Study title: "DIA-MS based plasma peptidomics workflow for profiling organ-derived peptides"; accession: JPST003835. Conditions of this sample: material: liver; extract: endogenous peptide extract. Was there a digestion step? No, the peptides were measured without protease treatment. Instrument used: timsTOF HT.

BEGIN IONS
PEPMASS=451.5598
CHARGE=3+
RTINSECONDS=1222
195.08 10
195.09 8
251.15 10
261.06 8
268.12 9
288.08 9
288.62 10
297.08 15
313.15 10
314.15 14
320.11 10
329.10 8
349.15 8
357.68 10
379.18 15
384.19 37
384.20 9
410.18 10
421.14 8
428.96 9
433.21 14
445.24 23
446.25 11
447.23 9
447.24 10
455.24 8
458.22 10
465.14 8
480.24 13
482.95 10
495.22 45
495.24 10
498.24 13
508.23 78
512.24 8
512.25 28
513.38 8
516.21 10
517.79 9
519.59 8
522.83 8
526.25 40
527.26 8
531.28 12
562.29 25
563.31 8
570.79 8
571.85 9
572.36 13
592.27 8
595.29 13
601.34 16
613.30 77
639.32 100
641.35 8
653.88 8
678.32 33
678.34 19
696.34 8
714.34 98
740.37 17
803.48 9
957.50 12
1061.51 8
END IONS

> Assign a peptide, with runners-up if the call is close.
GHPSFLTTQDIH
Confidence: 99%
Other possibilities: none

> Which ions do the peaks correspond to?
639.32 → b6
714.34 → y6
508.23 → b5-H2O
613.30 → y5
495.22 → y4-NH3
526.25 → b5
384.19 → y3
512.25 → y4
445.24 → int. PSFL
740.37 → b7
379.18 → b4
595.29 → y5-H2O
531.28 → y9²⁺
357.68 → y6²⁺
570.79 → y10-H2O²⁺
696.34 → y6-H2O
1061.51 → y9

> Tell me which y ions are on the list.
y3, y4, y5, y6 and y9.

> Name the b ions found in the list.
b4, b5, b6 and b7.

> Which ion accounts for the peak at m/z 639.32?
m/z 639.32: b6, the first 6 residues (GHPSFL), charge 1+.

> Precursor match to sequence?
Error +4.1 ppm vs. calculated m/z 451.5580.